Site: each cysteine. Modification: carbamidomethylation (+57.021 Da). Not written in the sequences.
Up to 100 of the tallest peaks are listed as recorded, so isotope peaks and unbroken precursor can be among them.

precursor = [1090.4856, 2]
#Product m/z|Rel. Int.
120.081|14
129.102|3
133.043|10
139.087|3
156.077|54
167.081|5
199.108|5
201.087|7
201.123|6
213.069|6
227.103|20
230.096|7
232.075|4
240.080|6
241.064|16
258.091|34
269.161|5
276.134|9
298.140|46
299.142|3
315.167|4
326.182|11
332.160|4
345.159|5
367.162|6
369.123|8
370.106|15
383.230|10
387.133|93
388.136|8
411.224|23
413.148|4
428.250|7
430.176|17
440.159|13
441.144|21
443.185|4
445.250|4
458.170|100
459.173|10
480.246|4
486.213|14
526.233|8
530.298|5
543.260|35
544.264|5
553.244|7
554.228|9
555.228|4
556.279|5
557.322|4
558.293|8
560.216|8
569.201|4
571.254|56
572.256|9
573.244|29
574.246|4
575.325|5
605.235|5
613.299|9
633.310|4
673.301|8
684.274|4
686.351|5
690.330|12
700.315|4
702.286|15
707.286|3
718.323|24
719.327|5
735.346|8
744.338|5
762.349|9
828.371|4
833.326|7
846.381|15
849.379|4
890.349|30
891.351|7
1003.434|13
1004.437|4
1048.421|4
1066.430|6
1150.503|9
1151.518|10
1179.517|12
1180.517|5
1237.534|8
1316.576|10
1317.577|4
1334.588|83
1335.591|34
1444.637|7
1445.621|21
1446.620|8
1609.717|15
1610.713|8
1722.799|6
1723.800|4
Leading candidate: CPEALFQPSFLGMESCGIH (confident, 99%)
Modifications: only the fixed ones
Calculated mass: 2178.9537 Da
Cleavages seen: 17 of 18
Order not fixed by the main ion series: C1-P2
Identified fragments: b4 = 458.170 | b3 = 387.133 | y12 = 1334.588 | b5 = 571.254 | y1 = 156.077 | PEA internal = 298.140 | a5 = 543.260 | b2 = 258.091 | y12 M+1 = 1335.591 | y8 = 890.349 | y5 = 573.244 | b6 = 718.323 | PEAL internal = 411.224 | y13-17 = 1445.621 | PE internal = 227.103 | a4 = 430.176 | b7 = 846.381 | y14 = 1609.717 | y6 = 702.286 | y4 = 486.213 | F immonium = 120.081 | y9 = 1003.434 | b4-18 = 440.159 | a6 = 690.330 | y3 = 326.182 | b4 M+1 = 459.173 | a1 = 133.043 | y12-18 = 1316.576 | FQ internal = 276.134 | b5 M+1 = 572.256 | y10 = 1150.503 | y11 = 1237.534 | y14 M+1 = 1610.713 | PEALF internal = 558.293 | y13-17 M+1 = 1446.620 | b3-18 = 369.123 | b3 M+1 = 388.136 | a2 = 230.096 | y7 = 833.326 | y8 M+1 = 891.351 | EA internal = 201.087 | y13-18 = 1444.637 | b5-18 = 553.244 | y15 = 1722.799 | b2-18 = 240.080 | PEALFQ internal = 686.351 | y2 = 269.161 | a5 M+1 = 544.264 | b6 M+1 = 719.327 | PE-28 internal = 199.108 | PSF internal = 332.160 | y6-18 = 684.274 | PSFLGM internal = 633.310 | b7-18 = 828.371 | y15 M+1 = 1723.800 | b6-18 = 700.315 | y12-18 M+1 = 1317.577 | y9 M+1 = 1004.437 | y5 M+1 = 574.246 | PEA internal M+1 = 299.142

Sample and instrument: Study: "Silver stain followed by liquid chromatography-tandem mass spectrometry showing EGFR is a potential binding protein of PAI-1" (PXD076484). The sample was sourced from Homo sapiens. Sample details: strain: Panc-1; material: pancreatic ductal adenocarcinoma cells; treatment: pull-down with bait Flag-PAI-1; extract: anti-Flag immunoprecipitate. Proteolysis: trypsin. Instrument and fragmentation method: Q Exactive Plus, HCD.